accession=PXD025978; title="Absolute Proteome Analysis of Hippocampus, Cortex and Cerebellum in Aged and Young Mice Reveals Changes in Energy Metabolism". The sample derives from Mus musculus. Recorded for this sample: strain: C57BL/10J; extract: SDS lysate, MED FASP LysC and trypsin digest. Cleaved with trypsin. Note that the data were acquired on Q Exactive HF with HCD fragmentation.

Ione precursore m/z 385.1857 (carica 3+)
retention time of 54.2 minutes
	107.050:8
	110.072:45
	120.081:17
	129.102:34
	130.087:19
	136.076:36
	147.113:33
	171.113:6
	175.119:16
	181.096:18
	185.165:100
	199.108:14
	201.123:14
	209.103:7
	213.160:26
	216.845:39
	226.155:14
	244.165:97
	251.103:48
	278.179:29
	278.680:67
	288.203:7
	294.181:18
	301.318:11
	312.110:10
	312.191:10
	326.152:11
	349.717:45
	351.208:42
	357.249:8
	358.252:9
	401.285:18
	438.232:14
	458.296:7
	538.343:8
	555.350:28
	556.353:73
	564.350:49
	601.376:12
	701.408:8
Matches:
  DYCAHYLIR [near certain]
Elemental formula: C52H76N14O14S | Explained intensity: 27% | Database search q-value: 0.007 | Protein: NADH dehydrogenase [ubiquinone] 1 beta subcomplex subunit 7 (Ndufb7, Q9CR61) | Residues: 57-65 | Taxon: Mus musculus | Residues the ladder does not order: D1-Y2, C3-A4
Peak assignments: 564.350 is y4+, 251.103 is a2+, 110.072 is imm. H, 351.208 is y5++, 136.076 is imm. Y, 401.285 is y3+, 175.119 is y1+, 438.232 is y7++, 312.110 is int(CAH), 701.408 is y5+, 288.203 is y2+